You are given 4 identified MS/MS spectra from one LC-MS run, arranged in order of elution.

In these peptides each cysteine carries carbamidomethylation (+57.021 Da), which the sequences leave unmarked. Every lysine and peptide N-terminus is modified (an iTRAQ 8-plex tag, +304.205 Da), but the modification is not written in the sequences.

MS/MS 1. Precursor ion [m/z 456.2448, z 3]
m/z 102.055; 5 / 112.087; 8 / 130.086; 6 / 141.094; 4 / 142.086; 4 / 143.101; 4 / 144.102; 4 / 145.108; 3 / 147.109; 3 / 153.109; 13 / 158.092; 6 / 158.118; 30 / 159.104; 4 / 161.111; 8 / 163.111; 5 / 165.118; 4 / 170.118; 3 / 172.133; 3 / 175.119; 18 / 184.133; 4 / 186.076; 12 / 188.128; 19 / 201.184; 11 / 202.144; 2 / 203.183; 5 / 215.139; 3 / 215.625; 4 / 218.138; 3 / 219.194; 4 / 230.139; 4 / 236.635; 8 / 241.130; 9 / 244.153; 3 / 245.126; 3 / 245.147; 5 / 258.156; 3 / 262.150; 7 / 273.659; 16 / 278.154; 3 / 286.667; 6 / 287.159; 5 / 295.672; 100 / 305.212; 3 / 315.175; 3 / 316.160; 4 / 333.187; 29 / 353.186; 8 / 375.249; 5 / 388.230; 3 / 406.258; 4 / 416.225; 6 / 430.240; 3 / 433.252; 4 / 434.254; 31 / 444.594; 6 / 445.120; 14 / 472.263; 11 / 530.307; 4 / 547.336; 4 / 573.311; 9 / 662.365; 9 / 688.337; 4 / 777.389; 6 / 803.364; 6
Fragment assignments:
ion	m/z
imm(E)	102.06
imm(R-NH3)	112.09
y1-NH3	158.09
y1	175.12
y4-NH3^2	236.64
y2-NH3	245.13
y4^2	245.15
internal TR	258.16
y2	262.15
y5-H2O^2	286.67
y5-NH3^2	287.16
y5^2	295.67
intact tag	305.21
y3-H2O	315.18
y3-NH3	316.16
y3	333.19
y6^2	353.19
a1	406.26
internal TRAS	416.23
b1	434.25
y4-NH3	472.26
b2	547.34
y5-NH3	573.31
b3	662.37
y6-NH3	688.34
b4	777.39
y7-NH3	803.36
Leading candidate: ELDDTRASR
Match probability: 0.99
Molecular formula: C48[13C]7H95N18[15N]O21
Bond coverage: 8 of 8
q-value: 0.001
Observed mass: 1365.713 Da
Stretches of unproven order: none

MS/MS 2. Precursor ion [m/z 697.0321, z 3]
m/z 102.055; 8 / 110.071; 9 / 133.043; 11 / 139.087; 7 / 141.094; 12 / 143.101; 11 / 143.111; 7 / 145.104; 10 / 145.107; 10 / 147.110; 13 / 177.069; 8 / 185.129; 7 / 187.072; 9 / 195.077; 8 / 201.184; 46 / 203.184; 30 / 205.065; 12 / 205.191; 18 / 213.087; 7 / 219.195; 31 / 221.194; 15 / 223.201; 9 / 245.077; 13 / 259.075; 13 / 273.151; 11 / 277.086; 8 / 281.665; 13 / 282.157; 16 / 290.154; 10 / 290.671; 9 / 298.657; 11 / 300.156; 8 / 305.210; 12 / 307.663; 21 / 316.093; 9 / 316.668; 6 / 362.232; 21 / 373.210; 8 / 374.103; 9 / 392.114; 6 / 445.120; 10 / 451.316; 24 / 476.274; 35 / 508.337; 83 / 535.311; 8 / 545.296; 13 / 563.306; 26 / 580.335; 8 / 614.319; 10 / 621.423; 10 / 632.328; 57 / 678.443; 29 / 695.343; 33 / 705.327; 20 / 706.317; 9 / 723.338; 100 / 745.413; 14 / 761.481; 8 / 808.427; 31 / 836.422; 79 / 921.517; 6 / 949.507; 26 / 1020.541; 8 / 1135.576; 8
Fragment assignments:
ion	m/z
imm(E)	102.06
imm(C(cam))	133.04
internal M[Oxidation]G-CO	177.07
internal LA	185.13
internal AD	187.07
internal M[Oxidation]G	205.07
internal DE	245.08
internal EM[Oxidation]-H2O	259.08
internal EM[Oxidation]	277.09
internal LAD	300.16
intact tag	305.21
b1	362.23
internal DEM[Oxidation]-H2O	374.10
internal DEM[Oxidation]	392.11
y1	451.32
b2	476.27
y2	508.34
a3	535.31
b3-H2O	545.30
b3	563.31
y3	621.42
y4	678.44
a4	695.34
b4-H2O	705.33
b4-NH3	706.32
b4	723.34
y5-CH4SO	761.48
a5	808.43
b5	836.42
a6	921.52
b6	949.51
b7	1020.54
b8	1135.58
Leading candidate: GNSCILADEM[Oxidation]GLGK
Match probability: 0.99
Molecular formula: C73[13C]14H149N23[15N]2O29S2
Bond coverage: 12 of 13
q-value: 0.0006
Observed mass: 2088.074 Da
Stretches of unproven order: E9-M10

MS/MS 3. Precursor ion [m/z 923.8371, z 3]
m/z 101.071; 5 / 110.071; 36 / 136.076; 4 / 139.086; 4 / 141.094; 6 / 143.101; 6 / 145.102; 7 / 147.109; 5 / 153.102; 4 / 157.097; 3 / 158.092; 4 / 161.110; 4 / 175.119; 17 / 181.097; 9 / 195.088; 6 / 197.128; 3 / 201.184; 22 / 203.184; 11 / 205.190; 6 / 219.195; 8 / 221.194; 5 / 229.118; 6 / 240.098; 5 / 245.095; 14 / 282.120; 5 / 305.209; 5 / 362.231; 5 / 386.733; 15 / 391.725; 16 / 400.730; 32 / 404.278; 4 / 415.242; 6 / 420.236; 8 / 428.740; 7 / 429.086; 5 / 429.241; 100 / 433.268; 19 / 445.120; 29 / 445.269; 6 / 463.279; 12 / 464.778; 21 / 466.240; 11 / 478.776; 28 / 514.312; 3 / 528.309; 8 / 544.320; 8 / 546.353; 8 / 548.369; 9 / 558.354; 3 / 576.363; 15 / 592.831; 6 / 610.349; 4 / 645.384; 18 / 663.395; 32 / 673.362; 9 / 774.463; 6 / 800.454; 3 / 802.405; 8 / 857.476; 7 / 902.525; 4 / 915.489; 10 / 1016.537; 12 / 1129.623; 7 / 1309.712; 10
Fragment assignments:
ion	m/z
imm(Q)	101.07
imm(Y)	136.08
y1-NH3	158.09
y1	175.12
intact tag	305.21
b1	433.27
y3	466.24
b2	546.35
b4	774.46
b5	902.53
Leading candidate: QLLDQVEQIQKEQDYQR
Match probability: 0.90
Molecular formula: C106[13C]14H197N33[15N]2O39
Bond coverage: 6 of 16
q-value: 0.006
Observed mass: 2768.489 Da
Stretches of unproven order: L3-D4, V6-D14, Y15-Q16

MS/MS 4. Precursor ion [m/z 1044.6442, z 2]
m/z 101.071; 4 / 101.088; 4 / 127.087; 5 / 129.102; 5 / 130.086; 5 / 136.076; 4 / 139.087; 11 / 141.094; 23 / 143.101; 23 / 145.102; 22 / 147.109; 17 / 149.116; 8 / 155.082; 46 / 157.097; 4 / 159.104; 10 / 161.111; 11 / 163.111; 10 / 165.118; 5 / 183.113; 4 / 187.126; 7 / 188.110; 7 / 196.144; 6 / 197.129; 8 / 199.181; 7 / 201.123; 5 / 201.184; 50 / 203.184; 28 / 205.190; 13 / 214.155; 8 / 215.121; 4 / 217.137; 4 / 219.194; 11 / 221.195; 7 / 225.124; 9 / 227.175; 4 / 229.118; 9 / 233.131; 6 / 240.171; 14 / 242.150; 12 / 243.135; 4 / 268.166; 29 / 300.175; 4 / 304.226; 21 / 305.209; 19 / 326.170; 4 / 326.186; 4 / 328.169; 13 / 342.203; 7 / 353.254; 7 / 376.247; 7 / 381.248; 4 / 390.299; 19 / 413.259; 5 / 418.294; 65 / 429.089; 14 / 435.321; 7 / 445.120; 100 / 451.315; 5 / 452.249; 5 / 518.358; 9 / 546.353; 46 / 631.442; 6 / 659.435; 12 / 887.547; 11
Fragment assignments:
ion	m/z
imm(Q)	101.07
intact tag	305.21
a1	390.30
b1	418.29
y1	451.32
a2	518.36
b2	546.35
a3	631.44
b3	659.44
b5	887.55
Leading candidate: IQLLDLPGIIEGAK
Match probability: 0.90
Molecular formula: C82[13C]14H166N22[15N]2O26
Bond coverage: 5 of 13
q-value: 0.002
Observed mass: 2087.274 Da
Stretches of unproven order: L4-D5, L6-A13

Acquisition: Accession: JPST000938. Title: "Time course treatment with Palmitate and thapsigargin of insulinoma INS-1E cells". This one is from Rattus rattus. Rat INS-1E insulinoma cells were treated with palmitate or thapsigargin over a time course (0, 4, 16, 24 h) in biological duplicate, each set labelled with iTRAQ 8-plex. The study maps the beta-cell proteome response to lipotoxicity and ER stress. Recorded for this sample: material: INS-1E insulinoma cells; strain: INS-1E. Cleaved with trypsin. Fragmentation: HCD; instrument: LTQ Orbitrap Velos.